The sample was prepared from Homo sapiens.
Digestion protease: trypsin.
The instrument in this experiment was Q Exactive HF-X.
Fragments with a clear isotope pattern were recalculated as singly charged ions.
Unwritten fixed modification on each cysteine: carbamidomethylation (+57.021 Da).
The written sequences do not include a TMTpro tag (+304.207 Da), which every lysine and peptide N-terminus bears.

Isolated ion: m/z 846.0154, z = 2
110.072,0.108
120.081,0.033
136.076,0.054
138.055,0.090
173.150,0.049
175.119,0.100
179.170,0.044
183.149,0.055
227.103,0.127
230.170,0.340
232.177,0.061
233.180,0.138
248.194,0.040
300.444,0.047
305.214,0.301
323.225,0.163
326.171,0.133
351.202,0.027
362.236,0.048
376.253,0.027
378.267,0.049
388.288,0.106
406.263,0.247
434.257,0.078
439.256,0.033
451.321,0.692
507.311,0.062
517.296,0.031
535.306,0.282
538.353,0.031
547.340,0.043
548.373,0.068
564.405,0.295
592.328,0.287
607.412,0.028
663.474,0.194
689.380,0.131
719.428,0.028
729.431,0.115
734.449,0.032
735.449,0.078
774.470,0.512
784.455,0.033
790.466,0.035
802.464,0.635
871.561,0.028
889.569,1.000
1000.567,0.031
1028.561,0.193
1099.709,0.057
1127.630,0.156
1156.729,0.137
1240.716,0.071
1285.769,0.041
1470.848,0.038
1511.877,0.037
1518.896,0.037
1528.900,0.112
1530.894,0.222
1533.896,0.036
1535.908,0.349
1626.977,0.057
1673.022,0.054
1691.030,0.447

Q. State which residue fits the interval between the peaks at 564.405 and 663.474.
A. For a gap of 99.069, the match is valine (V), with residue mass 99.068.

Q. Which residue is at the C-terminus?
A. The residue is lysine (K).

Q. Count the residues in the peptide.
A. A total of 10 residues.

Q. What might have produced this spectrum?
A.
1) TEGPIPEVLK (99%)

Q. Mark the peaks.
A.
* 227.103 = int PE
* 305.214 = whole tag
* 326.171 = int PEV
* 378.267 = a1
* 406.263 = b1
* 439.256 = int IPEV
* 451.321 = y1
* 507.311 = a2
* 517.296 = b2-H2O
* 535.306 = b2
* 564.405 = y2
* 592.328 = b3
* 663.474 = y3
* 689.380 = b4
* 774.470 = a5
* 784.455 = b5-H2O
* 802.464 = b5
* 871.561 = y5-H2O
* 889.569 = y5
* 1000.567 = a7
* 1028.561 = b7
* 1099.709 = y7
* 1127.630 = b8
* 1156.729 = y8
* 1240.716 = b9
* 1285.769 = y9
* 1691.030 = prec

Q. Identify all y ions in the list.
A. y1, y2, y3, y5, y7, y8 and y9.

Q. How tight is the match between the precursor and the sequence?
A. The m/z calculates to 846.0154, so the error is 0.0 ppm.

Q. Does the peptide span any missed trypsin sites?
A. No missed sites.